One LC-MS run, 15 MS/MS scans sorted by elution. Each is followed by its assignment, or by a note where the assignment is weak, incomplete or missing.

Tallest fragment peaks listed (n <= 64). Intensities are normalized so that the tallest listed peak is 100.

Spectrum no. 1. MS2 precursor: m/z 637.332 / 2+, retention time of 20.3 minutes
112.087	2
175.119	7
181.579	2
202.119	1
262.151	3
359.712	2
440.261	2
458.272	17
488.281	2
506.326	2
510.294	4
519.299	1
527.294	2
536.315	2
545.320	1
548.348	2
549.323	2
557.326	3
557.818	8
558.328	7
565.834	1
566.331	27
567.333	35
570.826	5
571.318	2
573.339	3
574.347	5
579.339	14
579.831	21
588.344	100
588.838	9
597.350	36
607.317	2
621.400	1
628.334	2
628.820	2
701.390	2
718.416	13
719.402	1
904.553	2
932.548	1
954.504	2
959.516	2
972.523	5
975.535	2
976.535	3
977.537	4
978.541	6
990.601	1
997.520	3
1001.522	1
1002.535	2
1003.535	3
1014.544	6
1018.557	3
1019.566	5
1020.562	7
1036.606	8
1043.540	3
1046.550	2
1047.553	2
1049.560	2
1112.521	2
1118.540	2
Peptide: [TMTpro]-SRTS[Phospho]PVSR [0.98]
PTMs: a TMTpro tag on the N-terminus and phosphorylation on S4 | Cleavages seen: 4 of 7 | Order not fixed by the main ion series: S1-R2, T3-S4, P5-V6
Peak labels:
imm R-NH3 112.09
y1 175.12
y2 262.15
b4-H3PO4^2+ 359.71
y4-H2O 440.26
y4 458.27
y5-H3PO4 527.29
b2 548.35
prec-H3PO4^2+ 588.34
a3 621.40
prec-H2O^2+ 628.33
prec-NH3^2+ 628.82
b4-H3PO4 718.42

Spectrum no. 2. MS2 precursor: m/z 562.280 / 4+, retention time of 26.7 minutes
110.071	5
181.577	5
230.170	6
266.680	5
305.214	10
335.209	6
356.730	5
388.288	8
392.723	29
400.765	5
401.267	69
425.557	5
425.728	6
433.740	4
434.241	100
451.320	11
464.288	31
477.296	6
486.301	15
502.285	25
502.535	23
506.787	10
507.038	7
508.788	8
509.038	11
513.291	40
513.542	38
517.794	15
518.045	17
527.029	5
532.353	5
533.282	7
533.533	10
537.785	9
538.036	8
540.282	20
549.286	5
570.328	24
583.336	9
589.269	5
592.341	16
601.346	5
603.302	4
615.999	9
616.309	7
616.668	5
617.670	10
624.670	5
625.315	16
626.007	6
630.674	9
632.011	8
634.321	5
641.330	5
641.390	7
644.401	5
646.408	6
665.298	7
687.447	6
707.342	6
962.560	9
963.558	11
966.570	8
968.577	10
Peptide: [TMTpro]-ARHDT[Phospho]PDTS[Phospho]PPRK[TMTpro] [0.90]; or [TMTpro]-ARHDT[Phospho]PDT[Phospho]SPPRK[TMTpro] [0.10]
These differ only in where the modification sits.
PTMs: a TMTpro tag on the N-terminus, phosphorylation on T5, phosphorylation on S9 and a TMTpro tag on K13 | Cleavages seen: 7 of 12 | Order not fixed by the main ion series: A1-R2, P6-D7, T8-S9, P10-R12
Peak labels (first sequence):
imm H 110.07
b2^2+ 266.68
cleaved tag 305.21
b3^2+ 335.21
b4^2+ 392.72
y4^2+ 401.27
b5-H3PO4^2+ 434.24
y1 451.32
y6-H3PO4^2+ 486.30
b2 532.35
prec-H3PO4^4+ 537.79
prec-H3PO4^4+ M+1 538.04
b7-H3PO4^2+ 540.28
b7^2+ 589.27
y8-H3PO4^2+ 592.34
y8^2+ 641.33
y3-NH3 687.45

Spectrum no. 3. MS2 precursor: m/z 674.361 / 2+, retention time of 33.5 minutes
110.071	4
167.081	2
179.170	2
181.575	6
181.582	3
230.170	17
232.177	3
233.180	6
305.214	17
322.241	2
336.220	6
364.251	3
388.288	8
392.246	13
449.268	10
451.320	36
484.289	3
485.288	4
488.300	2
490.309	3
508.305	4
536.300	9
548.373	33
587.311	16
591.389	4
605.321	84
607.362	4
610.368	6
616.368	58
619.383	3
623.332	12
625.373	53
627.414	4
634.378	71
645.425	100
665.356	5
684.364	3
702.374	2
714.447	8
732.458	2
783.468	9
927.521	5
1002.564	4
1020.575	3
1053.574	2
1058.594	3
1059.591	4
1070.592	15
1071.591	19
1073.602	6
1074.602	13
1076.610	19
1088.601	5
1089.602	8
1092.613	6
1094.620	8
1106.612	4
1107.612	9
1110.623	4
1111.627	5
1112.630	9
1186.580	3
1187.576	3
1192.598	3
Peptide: [TMTpro]-SGSS[Phospho]PPK[TMTpro] [0.98]
PTMs: a TMTpro tag on the N-terminus, phosphorylation on S4 and a TMTpro tag on K7 | Cleavages seen: 6 of 6 | Order not fixed by the main ion series: none
Peak labels:
cleaved tag 305.21
a1 364.25
b1 392.25
b2 449.27
y1 451.32
a3 508.31
b3 536.30
y2 548.37
b4-H3PO4 605.32
prec-H3PO4^2+ 625.37
y3-H2O 627.41
y3 645.43
prec-H2O^2+ 665.36
b5-H3PO4 702.37
y4-H3PO4 714.45

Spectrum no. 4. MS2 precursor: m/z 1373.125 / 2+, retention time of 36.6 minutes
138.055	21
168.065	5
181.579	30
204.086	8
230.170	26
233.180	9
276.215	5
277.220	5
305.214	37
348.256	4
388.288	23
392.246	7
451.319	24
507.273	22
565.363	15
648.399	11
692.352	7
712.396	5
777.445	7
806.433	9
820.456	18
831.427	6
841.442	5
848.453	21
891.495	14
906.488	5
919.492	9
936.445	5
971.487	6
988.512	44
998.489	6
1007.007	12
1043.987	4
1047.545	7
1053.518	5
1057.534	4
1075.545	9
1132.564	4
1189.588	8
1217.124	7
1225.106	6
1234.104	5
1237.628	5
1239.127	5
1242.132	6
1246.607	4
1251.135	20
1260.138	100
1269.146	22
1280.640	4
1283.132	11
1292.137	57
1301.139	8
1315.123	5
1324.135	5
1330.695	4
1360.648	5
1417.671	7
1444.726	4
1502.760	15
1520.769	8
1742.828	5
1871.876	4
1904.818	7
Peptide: [TMTpro]-SDANRAS[Phospho]SGGGGGGLM[Oxidation]EEM[Oxidation]NK[TMTpro] [0.65]; or [TMTpro]-SDANRASS[Phospho]GGGGGGLM[Oxidation]EEM[Oxidation]NK[TMTpro] [0.30]
These differ only in where the modification sits.
Peak labels (first sequence):
cleaved tag 305.21
b1 392.25
y1 451.32
b2 507.27
y2 565.36
y3-CH4SO 648.40
b4 692.35
y3 712.40
y4-CH4SO 777.45
a5 820.46
b5-NH3 831.43
y4 841.44
b5 848.45
a6 891.50
y5-CH4SO 906.49
b6 919.49
b7-H3PO4 988.51
y6-CH4SO 1053.52
b8-H3PO4 1075.55
b9-H3PO4 1132.56
b10-H3PO4 1189.59
b11-H3PO4 1246.61
y9-CH4SO 1280.64
prec-H3PO4^2+ 1324.14
b13-H3PO4 1360.65
b14-H3PO4 1417.67
b17 1904.82

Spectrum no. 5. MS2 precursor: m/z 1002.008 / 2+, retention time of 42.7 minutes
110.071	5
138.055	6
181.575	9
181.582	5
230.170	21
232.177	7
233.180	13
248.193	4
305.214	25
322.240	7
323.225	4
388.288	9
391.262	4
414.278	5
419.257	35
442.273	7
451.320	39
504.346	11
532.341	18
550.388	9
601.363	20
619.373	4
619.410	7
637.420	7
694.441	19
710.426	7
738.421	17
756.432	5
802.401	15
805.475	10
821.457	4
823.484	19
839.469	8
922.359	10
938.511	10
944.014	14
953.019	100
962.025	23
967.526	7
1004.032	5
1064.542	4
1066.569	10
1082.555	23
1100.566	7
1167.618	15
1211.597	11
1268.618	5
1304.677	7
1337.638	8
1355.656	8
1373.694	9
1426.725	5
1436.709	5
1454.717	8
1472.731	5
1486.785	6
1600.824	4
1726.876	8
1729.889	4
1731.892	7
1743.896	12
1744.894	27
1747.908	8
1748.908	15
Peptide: [TMTpro]-NLS[Phospho]HTQDEGSVK[TMTpro] [0.80]; or [TMTpro]-NLSHT[Phospho]QDEGSVK[TMTpro] [0.20]
These differ only in where the modification sits.
Peak labels (first sequence):
imm H 110.07
cleaved tag 305.21
a1 391.26
b1 419.26
y1 451.32
a2 504.35
b2 532.34
y2 550.39
b3-H3PO4 601.36
y3-H2O 619.41
y3 637.42
y4 694.44
b4-H3PO4 738.42
y5-H2O 805.48
y5 823.48
b5-H3PO4 839.47
y6 938.51
prec-H3PO4^2+ 953.02
b6-H3PO4 967.53
y7 1066.57
b7-H3PO4 1082.56
y8 1167.62
b8-H3PO4 1211.60
b9-H3PO4 1268.62
y9 1304.68
b10-H3PO4 1355.66
y10-H3PO4 1373.69
b11-H3PO4 1454.72
y11-H3PO4 1486.79

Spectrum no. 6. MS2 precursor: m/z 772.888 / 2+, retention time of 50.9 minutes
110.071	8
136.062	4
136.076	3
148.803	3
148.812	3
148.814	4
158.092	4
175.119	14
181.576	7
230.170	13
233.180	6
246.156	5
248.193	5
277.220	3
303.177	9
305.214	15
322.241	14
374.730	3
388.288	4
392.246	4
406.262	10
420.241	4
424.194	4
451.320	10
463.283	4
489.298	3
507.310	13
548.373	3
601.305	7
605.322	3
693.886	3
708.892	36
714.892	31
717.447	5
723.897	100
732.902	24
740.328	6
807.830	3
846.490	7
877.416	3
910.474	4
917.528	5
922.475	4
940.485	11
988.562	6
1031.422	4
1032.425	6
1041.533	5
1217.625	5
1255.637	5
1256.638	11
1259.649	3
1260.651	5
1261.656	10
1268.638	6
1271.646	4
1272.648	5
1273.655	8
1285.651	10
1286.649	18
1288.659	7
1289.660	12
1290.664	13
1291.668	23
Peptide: [TMTpro]-TTPIEAASS[Phospho]GAR [0.60]; or [TMTpro]-TTPIEAAS[Phospho]SGAR [0.40]
These differ only in where the modification sits.
Peak labels (first sequence):
y1-NH3 158.09
y1 175.12
y2 246.16
y3 303.18
cleaved tag 305.21
b1 406.26
b2-H2O 489.30
b2 507.31
y7-H3PO4 601.31
b4 717.45
prec-H3PO4^2+ 723.90
b5 846.49
b6 917.53
y10-H3PO4 940.49
b7 988.56
y11-H3PO4 1041.53

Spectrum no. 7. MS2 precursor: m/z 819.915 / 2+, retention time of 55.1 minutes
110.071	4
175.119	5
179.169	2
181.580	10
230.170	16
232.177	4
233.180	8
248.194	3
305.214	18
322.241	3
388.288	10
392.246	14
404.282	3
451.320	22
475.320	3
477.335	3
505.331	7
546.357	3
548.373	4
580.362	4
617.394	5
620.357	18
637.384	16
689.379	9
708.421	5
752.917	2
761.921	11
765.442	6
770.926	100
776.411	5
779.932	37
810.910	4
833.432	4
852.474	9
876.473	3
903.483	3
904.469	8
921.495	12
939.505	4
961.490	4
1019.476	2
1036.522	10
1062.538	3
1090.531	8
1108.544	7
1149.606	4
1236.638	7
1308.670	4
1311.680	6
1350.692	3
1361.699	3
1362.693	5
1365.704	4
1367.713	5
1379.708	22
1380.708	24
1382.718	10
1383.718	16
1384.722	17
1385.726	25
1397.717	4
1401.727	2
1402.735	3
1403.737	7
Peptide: [TMTpro]-SLDS[Phospho]SGAGEK[TMTpro] [0.98]
PTMs: a TMTpro tag on the N-terminus, phosphorylation on S4 and a TMTpro tag on K10 | Cleavages seen: 9 of 9 | Order not fixed by the main ion series: none
Peak labels:
cleaved tag 305.21
b1 392.25
y1 451.32
a2 477.34
b2 505.33
y2 580.36
b3 620.36
y3 637.38
b4-H3PO4 689.38
y4 708.42
y5 765.44
prec-H3PO4^2+ 770.93
b5-H3PO4 776.41
prec-H2O^2+ 810.91
b6-H3PO4 833.43
y6 852.47
b7-H3PO4 904.47
y7-H3PO4 921.50
b8-H3PO4 961.49
y7 1019.48
y8-H3PO4 1036.52
b9-H3PO4 1090.53
y9-H3PO4 1149.61

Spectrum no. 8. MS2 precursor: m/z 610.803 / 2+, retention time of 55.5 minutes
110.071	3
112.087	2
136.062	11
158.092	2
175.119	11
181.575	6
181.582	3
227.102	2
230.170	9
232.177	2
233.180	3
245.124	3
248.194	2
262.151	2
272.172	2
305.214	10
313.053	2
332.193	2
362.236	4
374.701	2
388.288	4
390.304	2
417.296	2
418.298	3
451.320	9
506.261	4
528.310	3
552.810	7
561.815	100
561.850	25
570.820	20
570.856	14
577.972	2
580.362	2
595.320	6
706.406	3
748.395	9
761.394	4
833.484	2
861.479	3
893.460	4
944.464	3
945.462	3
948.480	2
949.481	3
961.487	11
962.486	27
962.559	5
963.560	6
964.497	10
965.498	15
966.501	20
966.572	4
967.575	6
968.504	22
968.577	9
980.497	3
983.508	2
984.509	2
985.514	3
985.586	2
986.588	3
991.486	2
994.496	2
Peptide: [TMTpro]-GPS[Phospho]YGLSR [0.99]
PTMs: a TMTpro tag on the N-terminus and phosphorylation on S3 | Cleavages seen: 4 of 7 | Order not fixed by the main ion series: P2-S3, Y4-L6
Peak labels:
imm R-NH3 112.09
y1-NH3 158.09
y1 175.12
y2-NH3 245.12
y2 262.15
cleaved tag 305.21
b1 362.24
b3-H3PO4 528.31
prec-H3PO4^2+ 561.82
y5 595.32
b5-H3PO4 748.40
y7-H3PO4 761.39
b6-H3PO4 861.48

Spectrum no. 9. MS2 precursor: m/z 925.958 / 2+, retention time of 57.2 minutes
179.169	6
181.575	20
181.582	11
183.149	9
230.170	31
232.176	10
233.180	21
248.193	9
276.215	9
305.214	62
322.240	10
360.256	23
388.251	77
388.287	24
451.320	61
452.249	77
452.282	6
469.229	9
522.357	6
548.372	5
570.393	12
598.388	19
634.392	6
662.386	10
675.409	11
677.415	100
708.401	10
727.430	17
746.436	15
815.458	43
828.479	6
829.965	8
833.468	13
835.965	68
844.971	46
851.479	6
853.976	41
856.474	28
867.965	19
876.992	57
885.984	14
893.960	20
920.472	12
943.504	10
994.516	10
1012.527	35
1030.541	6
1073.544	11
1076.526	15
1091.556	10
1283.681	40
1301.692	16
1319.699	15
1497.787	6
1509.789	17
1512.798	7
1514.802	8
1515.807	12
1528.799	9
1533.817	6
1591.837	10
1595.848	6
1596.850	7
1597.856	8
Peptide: [TMTpro]-M[Oxidation]PIEESS[Phospho]PEK[TMTpro] [0.95]; or [TMTpro]-M[Oxidation]PIEES[Phospho]SPEK[TMTpro] [0.05]
These differ only in where the modification sits.
PTMs: a TMTpro tag on the N-terminus, oxidation on M1, phosphorylation on S7 and a TMTpro tag on K10 | Cleavages seen: 5 of 9 | Order not fixed by the main ion series: P2-I3, S6-S7, P8-E9
Peak labels (first sequence):
cleaved tag 305.21
y1 451.32
b1 452.25
int. PIEE 469.23
b3-CH4SO 598.39
a3 634.39
b3 662.39
y3 677.42
b4-CH4SO 727.43
y4-H3PO4 746.44
y5-H3PO4 833.47
b5-CH4SO 856.47
prec-CH4SO^2+ 893.96
b5 920.47
b6-CH4SO 943.50
b7-H3PO4 1076.53
y7-H3PO4 1091.56
y9-H3PO4 1301.69

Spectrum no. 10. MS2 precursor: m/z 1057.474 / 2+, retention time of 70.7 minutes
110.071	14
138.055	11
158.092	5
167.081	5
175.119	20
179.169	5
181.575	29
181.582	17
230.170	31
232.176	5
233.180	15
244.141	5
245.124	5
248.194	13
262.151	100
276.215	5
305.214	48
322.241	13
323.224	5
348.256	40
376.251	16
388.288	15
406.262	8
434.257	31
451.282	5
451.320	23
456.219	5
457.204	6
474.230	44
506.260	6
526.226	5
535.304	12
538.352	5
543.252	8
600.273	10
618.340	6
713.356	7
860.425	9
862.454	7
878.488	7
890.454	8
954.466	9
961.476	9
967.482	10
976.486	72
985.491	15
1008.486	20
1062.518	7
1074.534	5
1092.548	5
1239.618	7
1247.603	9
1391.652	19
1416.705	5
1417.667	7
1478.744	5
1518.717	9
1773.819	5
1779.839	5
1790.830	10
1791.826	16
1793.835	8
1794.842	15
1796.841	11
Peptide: [TMTpro]-ETM[Oxidation]SGQTTFLGS[Phospho]PDSR [0.99]
PTMs: a TMTpro tag on the N-terminus, oxidation on M3 and phosphorylation on S12 | Cleavages seen: 6 of 15 | Order not fixed by the main ion series: M3-L10, G11-S12, P13-D14
Peak labels:
y1-NH3 158.09
y1 175.12
y2-H2O 244.14
y2-NH3 245.12
y2 262.15
cleaved tag 305.21
a1 406.26
b1 434.26
y4-H2O 456.22
y4-NH3 457.20
y4 474.23
b2 535.30
y5-H3PO4 543.25
y6-H3PO4 600.27
b3-CH4SO 618.34
y7-H3PO4 713.36
y8-H3PO4 860.43
b6-CH4SO 890.45
y9-H3PO4 961.48
prec-H3PO4^2+ 1008.49
y10-H3PO4 1062.52
b8-CH4SO 1092.55
b9-CH4SO 1239.62
y12-H3PO4 1247.60
b10 1416.71

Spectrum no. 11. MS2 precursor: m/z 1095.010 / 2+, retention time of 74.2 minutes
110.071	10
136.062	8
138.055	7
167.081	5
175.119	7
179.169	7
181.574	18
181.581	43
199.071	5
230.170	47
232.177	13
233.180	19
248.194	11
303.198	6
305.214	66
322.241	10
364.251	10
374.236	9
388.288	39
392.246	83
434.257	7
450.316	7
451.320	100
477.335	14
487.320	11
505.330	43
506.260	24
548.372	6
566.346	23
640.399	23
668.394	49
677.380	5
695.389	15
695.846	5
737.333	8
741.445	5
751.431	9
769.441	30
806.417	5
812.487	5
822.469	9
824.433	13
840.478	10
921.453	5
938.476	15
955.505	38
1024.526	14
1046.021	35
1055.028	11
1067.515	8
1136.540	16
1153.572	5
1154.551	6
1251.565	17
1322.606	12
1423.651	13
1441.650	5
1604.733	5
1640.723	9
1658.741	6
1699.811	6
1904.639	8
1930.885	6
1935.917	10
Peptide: [TMTpro]-SLYTADS[Phospho]ENEEDK[TMTpro] [0.99]
PTMs: a TMTpro tag on the N-terminus, phosphorylation on S7 and a TMTpro tag on K13 | Cleavages seen: 12 of 12 | Order not fixed by the main ion series: none
Peak labels:
cleaved tag 305.21
a1 364.25
b1 392.25
y1 451.32
a2 477.34
b2-H2O 487.32
b2 505.33
y2 566.35
a3 640.40
b3 668.39
y3-H2O 677.38
y3 695.39
a4 741.45
b4-H2O 751.43
b4 769.44
y4-H2O 806.42
a5 812.49
b5-H2O 822.47
y4 824.43
b5 840.48
y5-NH3 921.45
y5 938.48
b6 955.51
b7-H3PO4 1024.53
prec-H3PO4^2+ 1046.02
y6 1067.52
y7-H3PO4 1136.54
b8-H3PO4 1153.57
y9-H3PO4 1322.61
y10-H3PO4 1423.65
b12-H3PO4 1640.72
y12-H3PO4 1699.81

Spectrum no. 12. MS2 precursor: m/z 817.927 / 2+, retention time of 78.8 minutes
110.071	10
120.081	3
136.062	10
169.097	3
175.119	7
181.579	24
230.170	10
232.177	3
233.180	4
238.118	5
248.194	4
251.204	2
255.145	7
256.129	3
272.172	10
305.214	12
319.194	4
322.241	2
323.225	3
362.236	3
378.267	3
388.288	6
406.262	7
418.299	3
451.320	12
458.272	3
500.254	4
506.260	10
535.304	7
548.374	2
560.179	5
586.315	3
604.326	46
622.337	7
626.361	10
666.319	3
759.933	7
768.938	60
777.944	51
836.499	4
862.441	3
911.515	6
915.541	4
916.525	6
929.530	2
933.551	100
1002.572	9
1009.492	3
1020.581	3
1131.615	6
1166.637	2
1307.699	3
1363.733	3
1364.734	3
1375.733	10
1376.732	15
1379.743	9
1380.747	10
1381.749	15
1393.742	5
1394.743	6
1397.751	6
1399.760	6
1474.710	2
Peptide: [TMTpro]-TES[Phospho]PPLPASVPR [0.99]
PTMs: a TMTpro tag on the N-terminus and phosphorylation on S3 | Cleavages seen: 8 of 11 | Order not fixed by the main ion series: P5-L6, P7-A8, S9-V10
Peak labels:
int. PA 169.10
y1 175.12
int. PAS-H2O 238.12
y2-NH3 255.15
int. PAS 256.13
y2 272.17
cleaved tag 305.21
a1 378.27
b1 406.26
y4 458.27
b2 535.30
b3-H3PO4 604.33
y6 626.36
prec-H3PO4^2+ 768.94
y8 836.50
b6-H3PO4 911.52
y9-H2O 915.54
y9-NH3 916.53
y9 933.55
y10-H3PO4 1002.57
b6 1009.49
y11-H3PO4 1131.62
b9-H3PO4 1166.64

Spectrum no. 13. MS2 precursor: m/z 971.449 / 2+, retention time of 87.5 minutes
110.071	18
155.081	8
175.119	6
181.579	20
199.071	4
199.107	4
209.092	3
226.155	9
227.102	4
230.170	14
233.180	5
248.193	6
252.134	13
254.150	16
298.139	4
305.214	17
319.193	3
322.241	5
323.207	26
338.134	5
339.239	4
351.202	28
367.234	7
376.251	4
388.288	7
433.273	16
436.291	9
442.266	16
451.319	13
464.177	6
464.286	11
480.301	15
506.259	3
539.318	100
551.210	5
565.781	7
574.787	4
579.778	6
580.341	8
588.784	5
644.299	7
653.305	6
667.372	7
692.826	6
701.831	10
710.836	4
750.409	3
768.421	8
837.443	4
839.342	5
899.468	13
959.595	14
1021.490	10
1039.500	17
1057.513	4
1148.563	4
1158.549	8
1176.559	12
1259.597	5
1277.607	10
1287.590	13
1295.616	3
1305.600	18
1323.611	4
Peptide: [TMTpro]-QFSTSS[Phospho]DHEPPGVLG [0.50]; or [TMTpro]-QFSTS[Phospho]SDHEPPGVLG [0.45]
These differ only in where the modification sits.
Peak labels (first sequence):
imm H 110.07
int. PPG 252.13
int. PGV 254.15
cleaved tag 305.21
int. PPGV 351.20
int. PGVL 367.23
b1 433.27
y5 442.27
int. PPGVL 464.29
y6 539.32
b2 580.34
b8-H3PO4^2+ 588.78
b9-H3PO4^2+ 653.31
b3 667.37
b10-H3PO4^2+ 701.83
b4-H2O 750.41
b4 768.42
b5-H2O 837.44
b7-H3PO4 1039.50
b8-H3PO4 1176.56
b9-H3PO4 1305.60

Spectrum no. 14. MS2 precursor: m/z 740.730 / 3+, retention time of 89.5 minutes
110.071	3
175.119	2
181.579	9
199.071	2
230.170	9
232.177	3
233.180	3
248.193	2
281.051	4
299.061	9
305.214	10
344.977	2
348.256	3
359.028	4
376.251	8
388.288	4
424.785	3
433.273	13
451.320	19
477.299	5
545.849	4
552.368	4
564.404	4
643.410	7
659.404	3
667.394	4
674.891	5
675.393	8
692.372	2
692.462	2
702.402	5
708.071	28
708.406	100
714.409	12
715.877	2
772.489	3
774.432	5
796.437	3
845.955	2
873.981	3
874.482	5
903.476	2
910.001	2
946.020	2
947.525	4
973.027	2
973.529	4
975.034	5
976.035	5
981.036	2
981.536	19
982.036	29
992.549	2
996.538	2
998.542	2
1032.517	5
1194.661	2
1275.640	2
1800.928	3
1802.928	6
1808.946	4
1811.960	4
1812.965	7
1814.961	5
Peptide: [TMTpro]-ATIS[Phospho]DEEIERQLK[TMTpro] [0.99]
PTMs: a TMTpro tag on the N-terminus, phosphorylation on S4 and a TMTpro tag on K13 | Cleavages seen: 8 of 12 | Order not fixed by the main ion series: I3-D5, I8-E9
Peak labels:
cleaved tag 305.21
a1 348.26
b1 376.25
y4^2+ 424.79
y1 451.32
b2 477.30
y6^2+ 545.85
y2 564.40
b4-H3PO4 659.40
y8^2+ 674.89
y8^2+ M+1 675.39
y3 692.46
prec-H3PO4^3+ 708.07
b10-H3PO4^2+ 715.88
b5-H3PO4 774.43
y12-H3PO4^2+ 873.98
y12-H3PO4^2+ M+1 874.48
b6-H3PO4 903.48
b7-H3PO4 1032.52

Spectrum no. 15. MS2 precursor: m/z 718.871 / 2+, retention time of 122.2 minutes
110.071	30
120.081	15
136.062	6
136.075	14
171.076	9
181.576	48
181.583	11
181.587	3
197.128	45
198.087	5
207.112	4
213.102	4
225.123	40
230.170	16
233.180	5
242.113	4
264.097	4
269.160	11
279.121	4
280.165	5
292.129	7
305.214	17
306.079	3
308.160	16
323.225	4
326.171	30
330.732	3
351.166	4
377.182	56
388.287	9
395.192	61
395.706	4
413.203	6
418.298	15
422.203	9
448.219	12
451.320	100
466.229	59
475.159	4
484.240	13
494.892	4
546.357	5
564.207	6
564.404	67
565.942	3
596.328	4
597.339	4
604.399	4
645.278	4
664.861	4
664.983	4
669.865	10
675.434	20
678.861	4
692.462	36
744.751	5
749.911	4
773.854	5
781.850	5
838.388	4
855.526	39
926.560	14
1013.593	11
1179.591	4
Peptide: [Acetyl]-S[Phospho]LTSAYQLK[TMTpro] [0.65]; or [Acetyl]-SLT[Phospho]SAYQLK[TMTpro] [0.35]
These differ only in where the modification sits.
Peak labels (first sequence):
imm Y 136.08
b2-H3PO4 225.12
int. YQ 292.13
cleaved tag 305.21
b3-H3PO4 326.17
b4-H3PO4 413.20
y1 451.32
b5-H3PO4 484.24
b5-H2O 564.21
y2 564.40
y3-NH3 675.43
y3 692.46
y4 855.53
y5 926.56
y6 1013.59

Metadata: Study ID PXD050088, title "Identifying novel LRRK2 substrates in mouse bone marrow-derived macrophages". The biological source of the sample is Mus musculus. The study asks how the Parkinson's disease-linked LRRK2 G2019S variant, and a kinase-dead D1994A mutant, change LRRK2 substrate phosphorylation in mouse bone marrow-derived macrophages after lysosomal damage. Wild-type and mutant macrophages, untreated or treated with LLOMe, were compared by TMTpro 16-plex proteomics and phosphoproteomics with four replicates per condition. The protein sample was treated with trypsin for digestion. Mass spectrometer: Orbitrap Eclipse. Fragmentation method: HCD.